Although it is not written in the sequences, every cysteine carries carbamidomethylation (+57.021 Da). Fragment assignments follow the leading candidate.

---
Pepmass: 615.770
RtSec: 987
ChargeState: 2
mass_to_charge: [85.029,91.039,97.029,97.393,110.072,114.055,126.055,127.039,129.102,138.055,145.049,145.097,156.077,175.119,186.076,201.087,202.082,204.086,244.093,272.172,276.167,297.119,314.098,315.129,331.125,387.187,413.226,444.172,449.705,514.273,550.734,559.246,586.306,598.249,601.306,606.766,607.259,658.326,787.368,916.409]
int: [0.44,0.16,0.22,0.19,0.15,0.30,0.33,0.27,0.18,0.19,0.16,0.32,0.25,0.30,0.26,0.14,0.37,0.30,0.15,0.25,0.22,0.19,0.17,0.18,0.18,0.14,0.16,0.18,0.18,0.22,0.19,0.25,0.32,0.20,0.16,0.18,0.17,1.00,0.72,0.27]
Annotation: 175.119 (y1) | 276.167 (y2) | 413.226 (y3) | 514.273 (y4) | 601.306 (y5) | 658.326 (y6) | 787.368 (y7) | 916.409 (y8) | 559.246 (y10(2+)) | 114.055 (b1) | 201.087 (b2) | 315.129 (b3) | 444.172 (b4) | 449.705 (y8-H2O(2+)) | 550.734 (y10-NH3(2+)) | 297.119 (b3-H2O) | 606.766 (precursor-H2O(2+)) | 607.259 (precursor-NH3(2+)) | 202.082 (internal SN) | 244.093 (internal NE) | 331.125 (internal SNE) | 110.072 (imm H)
Peptide: (ac)-ASNEEGSTHTR
Match probability: 99%
Modified residues: acetylation on the N-terminus | Molecular formula: C47H75N17O22 | Calculated monoisotopic mass: 1229.5273 Da | Explained intensity: 57% | Bonds covered: 10 of 10 | Protein: C2H2-type domain-containing protein (PLOB_00033211, A0ABN8P3H9) | Observed mass: 1229.525 Da

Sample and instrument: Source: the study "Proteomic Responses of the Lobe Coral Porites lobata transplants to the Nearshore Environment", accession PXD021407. The sample comes from Porites lobata. Experimental condition: material: coral fragment; extract: host S9 post-mitochondrial protein fraction, tryptic digest. Enzyme used for proteolysis: trypsin. The instrument in this experiment was Q Exactive; ions were fragmented by HCD.